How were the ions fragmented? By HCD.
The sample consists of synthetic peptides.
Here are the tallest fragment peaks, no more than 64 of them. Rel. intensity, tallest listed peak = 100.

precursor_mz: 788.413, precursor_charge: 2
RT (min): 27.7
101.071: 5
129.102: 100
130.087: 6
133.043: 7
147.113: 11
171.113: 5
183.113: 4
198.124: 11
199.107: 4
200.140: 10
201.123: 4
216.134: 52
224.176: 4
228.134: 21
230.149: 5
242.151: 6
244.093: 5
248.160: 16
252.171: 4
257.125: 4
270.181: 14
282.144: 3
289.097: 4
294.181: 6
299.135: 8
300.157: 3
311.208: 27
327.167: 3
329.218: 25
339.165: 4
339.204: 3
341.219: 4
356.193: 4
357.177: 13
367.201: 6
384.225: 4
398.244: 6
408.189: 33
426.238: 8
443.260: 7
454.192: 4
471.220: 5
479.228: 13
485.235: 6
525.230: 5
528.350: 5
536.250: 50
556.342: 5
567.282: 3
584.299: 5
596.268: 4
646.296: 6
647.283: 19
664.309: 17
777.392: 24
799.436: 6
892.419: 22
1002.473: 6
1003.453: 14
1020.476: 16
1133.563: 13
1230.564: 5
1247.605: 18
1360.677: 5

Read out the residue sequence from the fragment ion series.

The 2+ precursor ion, m/z 788.413, has neutral mass 1574.811 Da.

The y-ion series, read from the C-terminus, with a start of 19.018 (water plus a proton):
y1 147.113: +128.095 = K
y2 248.160: +101.047 = T
y3 408.189: +160.029 = C(+57.02)
y4 479.228: +71.039 = A
y5 536.250: +57.022 = G
y6 664.309: +128.059 = Q
y7 777.392: +113.083 = L/I
y8 892.419: +115.027 = D
y9 1020.476: +128.057 = Q
y10 1133.563: +113.087 = L/I
y11 1247.605: +114.042 = N
y12 1360.677: +113.072 = L/I
From the final y ion to the full peptide (MH+): 215.14 = maybe K + S; order not shown

b ladder as read from the N-terminus, with a proton (1.007) as the base:
b2 216.134: +215.127 = maybe K + S; order not shown
b3 329.218: +113.084 = L/I
b4 443.260: +114.042 = N
b5 556.342: +113.082 = L/I
b7 799.436: +243.094 = maybe D + Q, or E + N, or G + W; order not shown

These steps get as far as <gap 215.127>LNLQDLQGAC[Carbamidomethyl]TK, leaving the gaps open. L stands for leucine or isoleucine, which have the same mass.

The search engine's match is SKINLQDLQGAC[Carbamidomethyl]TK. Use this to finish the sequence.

215.127 Da is SK, whose residues add up to 215.127.
The whole peptide comes to 1574.809 Da, against 1574.811 measured.

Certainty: confident, 99%
Fragment matches: imm. Q (101.071) | y1-H2O (129.102) | y1-NH3 (130.087) | imm. C(cam) (133.043) | y1 (147.113) | b2-H2O (198.124) | b2-NH3 (199.107) | internal-IN-CO (200.140) | b2 (216.134) | internal-IN (228.134) | y2-H2O (230.149) | internal-LQ (242.151) | internal-QD (244.093) | y2 (248.160) | internal-QGA (257.125) | internal-GAC[Carbamidomethyl] (289.097) | b3-H2O (311.208) | b3 (329.218) | internal-INL (341.219) | internal-NLQ (356.193) | internal-LQD (357.177) | y3 (408.189) | b4-NH3 (426.238) | b4 (443.260) | internal-NLQD (471.220) | y4 (479.228) | internal-QDLQ (485.235) | a5 (528.350) | y5 (536.250) | b5 (556.342) | y10++ (567.282) | y6-H2O (646.296) | y6-NH3 (647.283) | y6 (664.309) | y7 (777.392) | b7 (799.436) | y8 (892.419) | y9-H2O (1002.473) | y9-NH3 (1003.453) | y9 (1020.476) | y10 (1133.563) | y11 (1247.605) | y12 (1360.677)